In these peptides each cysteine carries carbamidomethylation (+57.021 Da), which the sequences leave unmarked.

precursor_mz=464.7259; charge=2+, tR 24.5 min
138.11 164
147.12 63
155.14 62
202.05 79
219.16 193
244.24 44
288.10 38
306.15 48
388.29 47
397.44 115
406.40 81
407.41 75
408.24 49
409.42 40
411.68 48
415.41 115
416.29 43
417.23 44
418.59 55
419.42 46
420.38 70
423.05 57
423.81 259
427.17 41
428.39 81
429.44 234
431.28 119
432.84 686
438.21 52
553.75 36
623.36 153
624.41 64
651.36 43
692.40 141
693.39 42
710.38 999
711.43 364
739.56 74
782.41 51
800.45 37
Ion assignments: 147.12 = y1, 623.36 = y5, 710.38 = y6, 429.44 = y7^2, 219.16 = b2, 306.15 = b3, 782.41 = b7, 692.40 = y6-H2O, 288.10 = b3-H2O, 651.36 = b6-H2O, 624.41 = y5 13C, 711.43 = y6 13C
Hits:
#1 AM[Oxidation]SSEFIK - near certain, 99%
Modified residues: oxidation on M2
Bonds covered: 4 of 7
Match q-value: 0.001
Order not shown by the fragments: S4-I7

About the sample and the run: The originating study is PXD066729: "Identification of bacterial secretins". The study identifies the proteins forming slime-secreting nozzle structures in gliding myxobacteria and cyanobacteria. Nozzle-enriched fractions from cell envelopes of Myxococcus xanthus and several filamentous cyanobacteria were purified by density gradients and analysed by mass spectrometry to identify PilQ/GspD family secretins. Recorded for this sample: organism: Microcoleus autumnalis (Phormidium autumnale); material: cell envelope. The digestion used trypsin. MS instrument: LTQ Orbitrap Elite | fragmentation: CID. Fragment masses are of low resolution, good to about 0.5 m/z.